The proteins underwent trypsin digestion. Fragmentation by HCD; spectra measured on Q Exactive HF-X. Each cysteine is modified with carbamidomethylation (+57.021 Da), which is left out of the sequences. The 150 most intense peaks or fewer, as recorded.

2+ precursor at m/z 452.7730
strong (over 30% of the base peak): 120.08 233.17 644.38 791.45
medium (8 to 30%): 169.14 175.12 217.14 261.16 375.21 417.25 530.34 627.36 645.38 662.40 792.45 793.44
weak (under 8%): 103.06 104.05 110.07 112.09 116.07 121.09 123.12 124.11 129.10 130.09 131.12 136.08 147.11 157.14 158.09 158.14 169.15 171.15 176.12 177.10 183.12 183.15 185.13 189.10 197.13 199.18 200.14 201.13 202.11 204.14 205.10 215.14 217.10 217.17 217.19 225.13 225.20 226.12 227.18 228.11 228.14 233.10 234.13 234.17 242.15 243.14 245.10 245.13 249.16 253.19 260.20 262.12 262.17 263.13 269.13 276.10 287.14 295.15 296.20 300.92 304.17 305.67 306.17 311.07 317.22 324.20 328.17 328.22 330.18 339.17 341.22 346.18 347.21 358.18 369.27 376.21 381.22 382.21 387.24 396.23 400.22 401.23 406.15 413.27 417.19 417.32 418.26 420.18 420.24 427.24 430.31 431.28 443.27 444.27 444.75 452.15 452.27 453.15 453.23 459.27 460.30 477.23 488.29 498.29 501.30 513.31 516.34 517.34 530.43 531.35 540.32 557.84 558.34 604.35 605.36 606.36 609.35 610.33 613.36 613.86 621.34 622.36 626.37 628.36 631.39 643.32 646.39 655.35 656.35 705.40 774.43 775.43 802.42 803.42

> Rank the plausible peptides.
LFNILER - confident, 99%

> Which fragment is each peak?
immonium R-NH3 112.09, immonium F 120.08, immonium F iso1 121.09, y1-NH3 158.09, y1 175.12, y1 iso1 176.12, int(IL-CO) 199.18, int(NI-CO) 200.14, int(LE-CO) 215.14, int(LE-H2O) 225.13, int(IL) 227.18, int(NI) 228.14, a2 233.17, int(FN-CO) 234.13, a2 iso1 234.17, int(LE) 243.14, b2 261.16, int(FN) 262.12, b2 iso1 262.17, int(FN) iso1 263.13, y2-NH3 287.14, y2 304.17, int(NIL) 341.22, a3 347.21, b3-NH3 358.18, b3 375.21, b3 iso1 376.21, y6^2+ 396.23, y3-NH3 400.22, y3-NH3 iso1 401.23, y3 417.25, y3 iso1 418.26, a4 460.30, b4 488.29, y4-NH3 513.31, y4 530.34, y5-H2O 626.37, y5-NH3 627.36, y5-NH3 iso1 628.36, y5 644.38, y5 iso1 645.38, y5 iso2 646.39, y6-NH3 774.43, y6-NH3 iso1 775.43, y6 791.45, y6 iso1 792.45
Likely interfering peptide: LMMTLLGK, 2+, precursor 453.77. Ions: y1 147.11, y2 204.14, b2 245.13, y3 317.22, y4 430.31, y6 662.40, y7 793.44